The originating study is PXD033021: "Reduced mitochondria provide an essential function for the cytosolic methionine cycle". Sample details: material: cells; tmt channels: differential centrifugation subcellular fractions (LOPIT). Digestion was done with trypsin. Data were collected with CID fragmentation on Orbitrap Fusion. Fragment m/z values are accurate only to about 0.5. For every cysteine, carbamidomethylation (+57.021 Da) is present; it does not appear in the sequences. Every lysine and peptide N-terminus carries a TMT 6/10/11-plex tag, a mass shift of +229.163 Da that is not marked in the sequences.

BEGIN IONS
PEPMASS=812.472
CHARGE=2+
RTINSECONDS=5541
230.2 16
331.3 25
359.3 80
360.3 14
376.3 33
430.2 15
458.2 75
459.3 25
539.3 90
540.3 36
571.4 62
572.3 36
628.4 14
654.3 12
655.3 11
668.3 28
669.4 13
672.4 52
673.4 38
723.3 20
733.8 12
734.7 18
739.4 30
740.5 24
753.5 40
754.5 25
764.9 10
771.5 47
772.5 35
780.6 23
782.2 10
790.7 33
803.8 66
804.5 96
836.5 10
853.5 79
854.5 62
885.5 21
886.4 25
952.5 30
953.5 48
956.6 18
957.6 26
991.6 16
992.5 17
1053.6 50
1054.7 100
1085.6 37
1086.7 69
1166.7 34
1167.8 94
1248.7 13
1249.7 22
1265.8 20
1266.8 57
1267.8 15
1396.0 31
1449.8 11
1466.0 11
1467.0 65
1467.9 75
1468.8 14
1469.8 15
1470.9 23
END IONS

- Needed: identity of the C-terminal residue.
  That is lysine (K).

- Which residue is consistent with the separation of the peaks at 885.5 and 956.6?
  They sit 71.1 apart, and that matches alanine (A) (residue mass 71.0).

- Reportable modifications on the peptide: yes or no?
  No.

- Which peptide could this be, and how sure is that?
  - EVLTVNAEYK 99%

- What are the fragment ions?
  804.5 (precursor-17^2), 539.3 (y2), 359.3 (b1), 853.5 (y5), 458.2 (b2), 803.8 (precursor-18^2), 571.4 (b3), 672.4 (b4), 1053.6 (y7), 771.5 (b5), 753.5 (b5-18), 1085.6 (b8), 540.3 (y2 isotope), 1166.7 (y8), 376.3 (y1), 952.5 (y6), 739.4 (y4), 668.3 (y3), 459.3 (b2 isotope), 331.3 (a1), 885.5 (b6), 1265.8 (y9), 956.6 (b7), 430.2 (a2), 360.3 (b1 isotope), 669.4 (y3 isotope), 1248.7 (b9 or y9-17), 654.3 (b4-18), 836.5 (y5-17)

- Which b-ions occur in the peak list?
  b1, b2, b3, b4, b5, b6, b7 and b8.

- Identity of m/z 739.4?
  It is y4 at m/z 739.4: the last 4 residues (AEYK), charge 1+.

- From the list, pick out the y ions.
  y1, y2, y3, y4, y5, y6, y7, y8 and y9.

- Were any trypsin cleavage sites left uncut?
  No site was missed.